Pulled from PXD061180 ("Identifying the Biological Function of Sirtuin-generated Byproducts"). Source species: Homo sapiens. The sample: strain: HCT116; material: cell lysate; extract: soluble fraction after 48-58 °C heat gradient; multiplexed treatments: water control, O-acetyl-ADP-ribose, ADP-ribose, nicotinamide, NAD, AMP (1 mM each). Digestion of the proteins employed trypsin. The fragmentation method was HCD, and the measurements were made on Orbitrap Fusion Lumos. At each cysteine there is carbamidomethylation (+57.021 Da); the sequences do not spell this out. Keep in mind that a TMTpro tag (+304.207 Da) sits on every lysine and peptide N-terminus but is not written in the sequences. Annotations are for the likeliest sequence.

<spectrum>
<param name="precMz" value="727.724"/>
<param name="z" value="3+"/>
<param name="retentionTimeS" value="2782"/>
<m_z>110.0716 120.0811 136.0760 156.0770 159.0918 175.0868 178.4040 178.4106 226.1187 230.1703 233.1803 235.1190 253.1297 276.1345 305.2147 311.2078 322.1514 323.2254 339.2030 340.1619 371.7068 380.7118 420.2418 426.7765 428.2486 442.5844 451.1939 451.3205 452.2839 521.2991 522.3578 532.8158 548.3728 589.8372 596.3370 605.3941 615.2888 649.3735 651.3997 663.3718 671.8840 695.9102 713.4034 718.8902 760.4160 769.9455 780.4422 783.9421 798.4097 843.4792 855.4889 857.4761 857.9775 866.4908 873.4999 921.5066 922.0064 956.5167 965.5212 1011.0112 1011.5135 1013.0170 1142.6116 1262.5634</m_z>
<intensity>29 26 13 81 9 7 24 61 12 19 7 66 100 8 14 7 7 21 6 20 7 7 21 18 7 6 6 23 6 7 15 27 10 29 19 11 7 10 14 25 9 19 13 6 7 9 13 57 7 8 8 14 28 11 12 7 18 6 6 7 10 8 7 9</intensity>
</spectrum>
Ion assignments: 110.07 [H immonium], 120.08 [F immonium], 156.08 [y1], 235.12 [y2-H2O], 253.13 [y2], 276.13 [int FQ], 305.21 [whole tag], 322.15 [y3-H2O], 340.16 [y3], 420.24 [b1], 426.78 [b2²⁺], 451.19 [y4-NH3], 532.82 [b4²⁺], 589.84 [b5²⁺], 615.29 [y5], 663.37 [b6²⁺], 718.89 [b7-NH3²⁺], 783.94 [b8²⁺], 857.48 [b9²⁺], 857.98 [b9²⁺ iso1], 921.51 [b10²⁺], 956.52 [b11-NH3²⁺]
Likeliest peptide: DKPDNFQLFQSPH (prob. 99%)
Modified residues: only the fixed ones; Elemental formula: C87[13C]14H151N21[15N]4O28; Theoretical neutral mass: 2180.1511 Da; Bonds covered: 10 of 12; Organism: Bos taurus; Neutral mass: 2180.150 Da; Residues whose order the peaks leave open: P3-D4, Q7-L8